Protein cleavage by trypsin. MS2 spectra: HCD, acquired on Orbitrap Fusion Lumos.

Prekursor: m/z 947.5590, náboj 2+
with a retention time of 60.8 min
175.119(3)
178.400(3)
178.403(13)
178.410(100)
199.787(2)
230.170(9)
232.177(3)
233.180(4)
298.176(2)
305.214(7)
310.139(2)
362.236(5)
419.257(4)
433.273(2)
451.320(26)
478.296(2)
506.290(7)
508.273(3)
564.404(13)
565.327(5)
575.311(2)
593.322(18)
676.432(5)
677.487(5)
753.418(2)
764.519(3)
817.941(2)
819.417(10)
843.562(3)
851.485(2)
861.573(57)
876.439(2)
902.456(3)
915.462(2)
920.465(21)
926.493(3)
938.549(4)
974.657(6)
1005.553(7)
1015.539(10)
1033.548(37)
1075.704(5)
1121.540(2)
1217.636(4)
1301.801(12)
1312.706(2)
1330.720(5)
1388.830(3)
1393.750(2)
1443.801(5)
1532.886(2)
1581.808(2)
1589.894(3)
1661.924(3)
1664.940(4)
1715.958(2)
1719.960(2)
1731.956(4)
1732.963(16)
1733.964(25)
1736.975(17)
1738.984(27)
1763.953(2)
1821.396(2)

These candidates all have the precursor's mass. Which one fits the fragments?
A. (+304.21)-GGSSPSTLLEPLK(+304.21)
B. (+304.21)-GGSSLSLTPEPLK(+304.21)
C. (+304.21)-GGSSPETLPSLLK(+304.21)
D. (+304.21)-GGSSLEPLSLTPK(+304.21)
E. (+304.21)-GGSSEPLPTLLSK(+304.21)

Final answer: C, (+304.21)-GGSSPETLPSLLK(+304.21).

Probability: 99%
Annotation: int LPS = 298.176 | intact tag = 305.214 | b1 = 362.236 | b2 = 419.257 | y1 = 451.320 | a3 = 478.296 | b3 = 506.290 | y2 = 564.404 | a4 = 565.327 | b4-H2O = 575.311 | b4 = 593.322 | y3 = 677.487 | y4 = 764.519 | b6 = 819.417 | y5-H2O = 843.562 | y5 = 861.573 | b7-H2O = 902.456 | b7 = 920.465 | precursor-H2O²⁺ = 938.549 | y6 = 974.657 | a8 = 1005.553 | b8-H2O = 1015.539 | b8 = 1033.548 | y7 = 1075.704 | b10 = 1217.636 | y9 = 1301.801 | b11-H2O = 1312.706 | b11 = 1330.720 | y10 = 1388.830 | b12 = 1443.801 | y12 = 1532.886